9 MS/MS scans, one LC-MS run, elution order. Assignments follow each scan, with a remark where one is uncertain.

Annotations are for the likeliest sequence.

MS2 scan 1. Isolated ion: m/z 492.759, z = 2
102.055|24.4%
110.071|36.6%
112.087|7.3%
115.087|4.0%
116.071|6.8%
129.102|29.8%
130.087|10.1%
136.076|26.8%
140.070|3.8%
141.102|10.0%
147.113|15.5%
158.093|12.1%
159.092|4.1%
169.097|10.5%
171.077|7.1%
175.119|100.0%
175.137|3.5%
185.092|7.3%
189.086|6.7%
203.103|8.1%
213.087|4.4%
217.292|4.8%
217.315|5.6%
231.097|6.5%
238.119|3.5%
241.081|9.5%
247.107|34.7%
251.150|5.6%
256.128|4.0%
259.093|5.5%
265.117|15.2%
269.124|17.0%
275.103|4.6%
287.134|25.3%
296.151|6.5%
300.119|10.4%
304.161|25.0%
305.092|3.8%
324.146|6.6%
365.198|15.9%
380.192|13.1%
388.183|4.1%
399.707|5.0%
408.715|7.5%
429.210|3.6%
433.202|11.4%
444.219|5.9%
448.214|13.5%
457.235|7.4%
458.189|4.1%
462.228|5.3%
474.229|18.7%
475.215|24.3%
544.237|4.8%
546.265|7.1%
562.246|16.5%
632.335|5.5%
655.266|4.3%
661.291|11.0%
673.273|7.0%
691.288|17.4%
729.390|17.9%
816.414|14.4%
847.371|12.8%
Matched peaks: immonium E 102.06; immonium R-NH3 112.09; a2 141.10; y1-NH3 158.09; b2 169.10; y1 175.12; b3-H2O 238.12; b3 256.13; y2-NH3 287.13; y2 304.16; y6++ 365.20; y7-H2O++ 399.71; y7++ 408.72; y3 433.20; y8++ 457.24; y5 632.34; y6 729.39; y7 816.41
Plausible peptides:
1. APSPAKEER, very strong
Modifications: none; Theoretical neutral mass: 983.5036 Da; Explained intensity: 39%; Protein match: Paralemmin-1 (PALM, O75781); Precursor neutral mass: 983.503 Da; Termini: one end was not made by the enzyme

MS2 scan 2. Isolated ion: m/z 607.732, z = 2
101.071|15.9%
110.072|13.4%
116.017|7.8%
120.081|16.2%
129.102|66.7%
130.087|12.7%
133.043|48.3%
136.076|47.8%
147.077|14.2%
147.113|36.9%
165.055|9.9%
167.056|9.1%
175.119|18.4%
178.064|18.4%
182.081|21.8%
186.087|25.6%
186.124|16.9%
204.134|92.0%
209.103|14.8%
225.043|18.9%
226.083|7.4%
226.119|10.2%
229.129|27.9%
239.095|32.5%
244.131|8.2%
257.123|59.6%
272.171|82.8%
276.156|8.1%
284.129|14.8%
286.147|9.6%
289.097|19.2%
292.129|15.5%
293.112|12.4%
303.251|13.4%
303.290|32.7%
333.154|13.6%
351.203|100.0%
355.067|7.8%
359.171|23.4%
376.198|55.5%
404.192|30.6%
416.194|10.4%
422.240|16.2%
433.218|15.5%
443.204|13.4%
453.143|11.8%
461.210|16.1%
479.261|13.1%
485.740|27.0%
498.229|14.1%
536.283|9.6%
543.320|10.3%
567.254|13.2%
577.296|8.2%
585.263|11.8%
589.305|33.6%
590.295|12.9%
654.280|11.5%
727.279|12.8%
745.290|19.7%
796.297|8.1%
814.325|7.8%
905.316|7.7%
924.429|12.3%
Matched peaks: immonium Q 101.07; immonium H 110.07; immonium C(cam) 133.04; immonium Y 136.08; y1 182.08; b2 209.10; b6-H2O++ 284.13; y2-H2O 292.13; y2-NH3 293.11; y3-NH3 453.14; b5 498.23; b6-H2O 567.25; b6 585.26; b7-H2O 727.28; b7 745.29; b8 905.32
Plausible peptides:
1. HASTTSC[Carbamidomethyl]C[Carbamidomethyl]QY, strong
Modifications: carbamidomethylation on C7 and carbamidomethylation on C8; Theoretical neutral mass: 1213.4492 Da; Explained intensity: 21%; Protein match: Ly-6/neurotoxin-like protein 1 (LYNX1, P0DP58); Precursor neutral mass: 1213.449 Da; Termini: one end was not made by the enzyme

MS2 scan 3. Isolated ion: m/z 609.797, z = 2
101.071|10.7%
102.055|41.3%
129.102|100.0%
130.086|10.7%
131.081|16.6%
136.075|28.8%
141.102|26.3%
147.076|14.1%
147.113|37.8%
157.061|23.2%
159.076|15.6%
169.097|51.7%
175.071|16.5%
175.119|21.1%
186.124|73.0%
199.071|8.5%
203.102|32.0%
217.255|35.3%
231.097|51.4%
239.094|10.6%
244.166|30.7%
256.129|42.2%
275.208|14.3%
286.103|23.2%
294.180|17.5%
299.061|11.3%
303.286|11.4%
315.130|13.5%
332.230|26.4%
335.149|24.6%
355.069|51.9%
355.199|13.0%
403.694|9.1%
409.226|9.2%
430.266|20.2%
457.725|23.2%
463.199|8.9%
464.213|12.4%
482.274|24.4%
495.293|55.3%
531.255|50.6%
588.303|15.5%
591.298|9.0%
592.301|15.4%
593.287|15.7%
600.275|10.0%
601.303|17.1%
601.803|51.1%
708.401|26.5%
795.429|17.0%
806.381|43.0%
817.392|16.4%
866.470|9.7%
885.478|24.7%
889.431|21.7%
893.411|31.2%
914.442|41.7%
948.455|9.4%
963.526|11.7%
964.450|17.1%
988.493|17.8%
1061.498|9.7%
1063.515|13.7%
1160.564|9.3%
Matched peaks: immonium E 102.06; y1-H2O 129.10; y1-NH3 130.09; y1 147.11; a2 203.10; b2 231.10; y4 430.27; y8 889.43; y9 988.49
Plausible peptides:
1. TEVTENDPVSK, moderate
Precursor neutral mass: 1217.579 Da

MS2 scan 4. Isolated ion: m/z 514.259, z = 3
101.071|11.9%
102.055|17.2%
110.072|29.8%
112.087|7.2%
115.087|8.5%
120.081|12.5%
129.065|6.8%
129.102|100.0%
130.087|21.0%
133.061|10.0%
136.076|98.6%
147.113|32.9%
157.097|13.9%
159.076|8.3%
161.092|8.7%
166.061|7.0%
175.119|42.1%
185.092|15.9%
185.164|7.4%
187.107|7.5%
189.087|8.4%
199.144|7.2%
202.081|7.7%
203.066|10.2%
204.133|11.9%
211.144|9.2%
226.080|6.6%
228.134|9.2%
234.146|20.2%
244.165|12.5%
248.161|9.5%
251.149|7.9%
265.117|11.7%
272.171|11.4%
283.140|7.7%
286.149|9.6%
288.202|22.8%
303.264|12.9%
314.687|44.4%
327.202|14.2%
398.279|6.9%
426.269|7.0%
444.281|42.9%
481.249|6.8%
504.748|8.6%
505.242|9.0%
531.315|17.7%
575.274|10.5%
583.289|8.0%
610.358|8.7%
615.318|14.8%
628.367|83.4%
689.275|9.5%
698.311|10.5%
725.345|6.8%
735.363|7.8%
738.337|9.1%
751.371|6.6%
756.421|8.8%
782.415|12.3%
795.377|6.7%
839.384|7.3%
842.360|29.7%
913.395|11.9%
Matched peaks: immonium E 102.06; y1-H2O 129.10; y1-NH3 130.09; y1 147.11; GSG internal 202.08; y2 234.15; y6++ 314.69; y4-H2O 426.27; y4 444.28; y5 531.32; y6-H2O 610.36; y6 628.37; b7 698.31; y8 756.42; b9 842.36; b10 913.40
Plausible peptides:
1. KPGNN[Deamidated]EGSGAPSPLSK, weak
2. KPGN[Deamidated]NEGSGAPSPLSK, weak
The site of the modification is ambiguous.
Protein match: Clathrin coat assembly protein AP180 (SNAP91, O60641); Precursor neutral mass: 1539.755 Da

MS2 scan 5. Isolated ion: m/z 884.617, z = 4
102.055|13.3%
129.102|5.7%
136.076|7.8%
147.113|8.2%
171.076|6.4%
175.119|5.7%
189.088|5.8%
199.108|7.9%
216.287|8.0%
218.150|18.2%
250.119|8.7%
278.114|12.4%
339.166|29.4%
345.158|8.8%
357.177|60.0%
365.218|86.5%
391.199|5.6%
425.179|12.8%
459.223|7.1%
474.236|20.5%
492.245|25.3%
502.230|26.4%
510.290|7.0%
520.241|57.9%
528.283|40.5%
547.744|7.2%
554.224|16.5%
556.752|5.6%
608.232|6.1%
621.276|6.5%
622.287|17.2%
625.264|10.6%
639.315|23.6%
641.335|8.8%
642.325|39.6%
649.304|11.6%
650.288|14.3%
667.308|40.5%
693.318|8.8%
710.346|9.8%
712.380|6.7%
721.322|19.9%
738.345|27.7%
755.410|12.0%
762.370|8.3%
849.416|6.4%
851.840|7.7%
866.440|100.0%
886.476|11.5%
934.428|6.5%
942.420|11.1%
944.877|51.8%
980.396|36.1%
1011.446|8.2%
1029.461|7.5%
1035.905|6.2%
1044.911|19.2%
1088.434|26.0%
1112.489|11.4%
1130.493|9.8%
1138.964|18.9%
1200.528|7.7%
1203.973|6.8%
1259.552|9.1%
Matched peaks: immonium E 102.06; y1 175.12; b2 199.11; SENK internal 459.22; b5 510.29; y4-H2O 528.28; b6 641.34; b7 712.38; y6 762.37; y14++ 851.84; y8 934.43; b9 942.42; y16++ 944.88; y17++ 980.40; b10-H2O 1011.45; b10 1029.46; y18-H2O++ 1035.91; y18++ 1044.91; y19++ 1088.43; b11-H2O 1112.49; b11 1130.49; y20++ 1138.96; y10 1200.53; b12 1259.55
Plausible peptides:
1. TPTPLMAN[Deamidated]DSTETSEAGEEEEDHEGDSENKER, strong
Modifications: deamidation on N8; Theoretical neutral mass: 3534.4336 Da; Explained intensity: 30%; Protein match: Synaptic vesicle membrane protein VAT-1 homolog-like (VAT1L, Q9HCJ6); Precursor neutral mass: 3534.439 Da

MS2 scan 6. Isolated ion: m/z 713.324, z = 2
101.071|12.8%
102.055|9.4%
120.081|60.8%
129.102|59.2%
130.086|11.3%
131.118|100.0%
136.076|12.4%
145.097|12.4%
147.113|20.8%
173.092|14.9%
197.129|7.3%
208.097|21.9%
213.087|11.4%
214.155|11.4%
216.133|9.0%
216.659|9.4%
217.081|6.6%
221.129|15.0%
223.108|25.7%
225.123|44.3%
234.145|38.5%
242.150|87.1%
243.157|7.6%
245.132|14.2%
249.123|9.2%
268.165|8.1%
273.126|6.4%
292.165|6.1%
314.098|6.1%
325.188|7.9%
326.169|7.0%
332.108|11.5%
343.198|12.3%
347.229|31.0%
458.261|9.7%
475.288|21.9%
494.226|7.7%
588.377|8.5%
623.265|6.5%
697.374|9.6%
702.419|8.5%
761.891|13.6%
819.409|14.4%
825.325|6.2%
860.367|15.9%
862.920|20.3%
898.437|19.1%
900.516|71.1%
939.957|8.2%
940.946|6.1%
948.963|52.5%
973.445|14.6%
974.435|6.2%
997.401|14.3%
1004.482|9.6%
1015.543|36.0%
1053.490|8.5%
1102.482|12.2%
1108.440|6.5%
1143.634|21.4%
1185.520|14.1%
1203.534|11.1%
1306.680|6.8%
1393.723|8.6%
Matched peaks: immonium E 102.06; immonium F 120.08; y2 223.11; b8 860.37; b9 973.45; b10 1102.48; b11-H2O 1185.52; b11 1203.53
Plausible peptides:
1. KTEEAGDEIETFG, moderate
Precursor neutral mass: 1424.633 Da

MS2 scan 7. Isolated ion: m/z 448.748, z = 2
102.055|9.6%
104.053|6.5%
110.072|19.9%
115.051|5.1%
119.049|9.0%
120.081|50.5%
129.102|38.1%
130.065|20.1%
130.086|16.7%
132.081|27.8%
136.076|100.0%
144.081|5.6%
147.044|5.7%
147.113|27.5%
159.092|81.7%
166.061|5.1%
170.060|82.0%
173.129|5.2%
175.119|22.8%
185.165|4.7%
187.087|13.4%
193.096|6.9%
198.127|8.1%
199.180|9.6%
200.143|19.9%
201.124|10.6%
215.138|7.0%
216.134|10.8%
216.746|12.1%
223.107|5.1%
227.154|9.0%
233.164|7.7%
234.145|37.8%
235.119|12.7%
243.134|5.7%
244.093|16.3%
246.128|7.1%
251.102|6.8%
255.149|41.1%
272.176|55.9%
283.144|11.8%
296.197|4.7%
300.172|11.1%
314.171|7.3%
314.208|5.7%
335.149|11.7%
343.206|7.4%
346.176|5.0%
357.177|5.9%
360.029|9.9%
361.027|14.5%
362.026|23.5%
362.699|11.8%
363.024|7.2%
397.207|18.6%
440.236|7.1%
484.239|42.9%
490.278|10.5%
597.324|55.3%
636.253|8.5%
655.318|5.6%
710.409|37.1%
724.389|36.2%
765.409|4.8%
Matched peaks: y1-H2O 129.10; y1-NH3 130.09; immonium Y 136.08; y1 147.11; immonium W 159.09; IS-CO internal 173.13; IS internal 201.12; y2-H2O 216.13; SY-CO internal 223.11; y2 234.15; SY internal 251.10; a2 272.18; LIS-H2O internal 296.20; b2 300.17; LIS internal 314.21; y3 397.21; precursor-NH3++ 440.24; y4 484.24; y5 597.32; y6 710.41
Plausible peptides:
1. WLISYSK, very strong
Modifications: none; Theoretical neutral mass: 895.4804 Da; Explained intensity: 48%; Protein match: V-type proton ATPase catalytic subunit A (ATP6V1A, P38606); Precursor neutral mass: 895.481 Da; Termini: one end was not made by the enzyme

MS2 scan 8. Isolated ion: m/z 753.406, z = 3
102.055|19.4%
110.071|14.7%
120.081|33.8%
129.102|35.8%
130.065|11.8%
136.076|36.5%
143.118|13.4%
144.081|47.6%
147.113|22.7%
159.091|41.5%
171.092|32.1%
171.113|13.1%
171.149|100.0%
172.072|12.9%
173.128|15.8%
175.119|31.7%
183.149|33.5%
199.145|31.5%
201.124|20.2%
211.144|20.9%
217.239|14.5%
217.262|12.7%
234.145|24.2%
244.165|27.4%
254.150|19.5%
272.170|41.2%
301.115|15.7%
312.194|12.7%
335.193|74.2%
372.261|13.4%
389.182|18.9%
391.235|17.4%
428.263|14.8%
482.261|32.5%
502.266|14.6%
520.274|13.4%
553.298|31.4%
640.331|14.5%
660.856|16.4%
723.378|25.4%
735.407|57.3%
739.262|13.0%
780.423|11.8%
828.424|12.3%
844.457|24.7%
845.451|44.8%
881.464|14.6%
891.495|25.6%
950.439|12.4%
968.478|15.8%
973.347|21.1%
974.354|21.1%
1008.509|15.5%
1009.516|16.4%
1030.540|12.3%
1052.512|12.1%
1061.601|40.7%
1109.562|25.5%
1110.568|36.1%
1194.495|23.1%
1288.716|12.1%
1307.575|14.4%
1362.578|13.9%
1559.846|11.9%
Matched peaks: immonium E 102.06; immonium F 120.08; y1-H2O 129.10; y1 147.11; a2 171.15; b2 199.15; y2 244.17; NGE internal 301.12; y3 372.26; y15++ 780.42; y8 891.50; y20++ 1030.54; y10 1061.60; y15 1559.85
Plausible peptides:
1. VVNGETVAAENLGITN[Deamidated]GFVKPK, moderate
Precursor neutral mass: 2257.196 Da

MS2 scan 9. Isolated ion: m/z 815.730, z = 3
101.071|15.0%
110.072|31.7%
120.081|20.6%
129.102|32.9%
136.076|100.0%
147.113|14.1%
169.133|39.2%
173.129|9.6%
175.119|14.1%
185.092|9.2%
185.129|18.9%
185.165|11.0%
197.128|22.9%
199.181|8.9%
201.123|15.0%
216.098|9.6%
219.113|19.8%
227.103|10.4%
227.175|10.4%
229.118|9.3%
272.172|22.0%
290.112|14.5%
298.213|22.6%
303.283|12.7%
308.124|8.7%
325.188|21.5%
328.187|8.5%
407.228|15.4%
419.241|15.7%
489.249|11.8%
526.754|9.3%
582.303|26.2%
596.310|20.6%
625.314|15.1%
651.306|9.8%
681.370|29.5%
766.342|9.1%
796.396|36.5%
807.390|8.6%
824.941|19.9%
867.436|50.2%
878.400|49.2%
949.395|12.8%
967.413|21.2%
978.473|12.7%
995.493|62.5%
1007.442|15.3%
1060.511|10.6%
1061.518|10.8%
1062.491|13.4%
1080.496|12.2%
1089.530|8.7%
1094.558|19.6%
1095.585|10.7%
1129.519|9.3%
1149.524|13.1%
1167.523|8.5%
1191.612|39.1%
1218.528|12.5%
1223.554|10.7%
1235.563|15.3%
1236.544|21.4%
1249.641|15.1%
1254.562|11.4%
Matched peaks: immonium Q 101.07; immonium H 110.07; immonium F 120.08; immonium Y 136.08; PV-CO internal 169.13; y1 175.12; SP internal 185.09; PV internal 197.13; a2 201.12; b2 229.12; y2 272.17; PVQ internal 325.19; y3 419.24; y8-H2O++ 489.25; y4 582.30; y10++ 596.31; b6 651.31; y5 681.37; b7 766.34; y6 796.40; y7 867.44; b9-H2O 949.40; b9 967.41; y8-NH3 978.47; y8 995.49; b10-H2O 1062.49; b10 1080.50; y9 1094.56; b11-H2O 1149.52; b11 1167.52; y10 1191.61; b12-H2O 1236.54; b12 1254.56
Plausible peptides:
1. LDDGHLN[Deamidated]NSLSSPVQADVYFPR, strong
2. LDDGHLNN[Deamidated]SLSSPVQADVYFPR, very weak
The site of the modification is ambiguous.
Modifications: deamidation on N7; Theoretical neutral mass: 2444.1608 Da; Explained intensity: 63%; Protein match: Galectin-related protein (LGALSL, Q3ZCW2); Precursor neutral mass: 2444.168 Da

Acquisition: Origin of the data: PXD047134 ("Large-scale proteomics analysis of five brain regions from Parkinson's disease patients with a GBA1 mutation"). The sample was sourced from Homo sapiens. Proteins were subjected to digestion with trypsin. These are HCD spectra acquired on Q Exactive HF.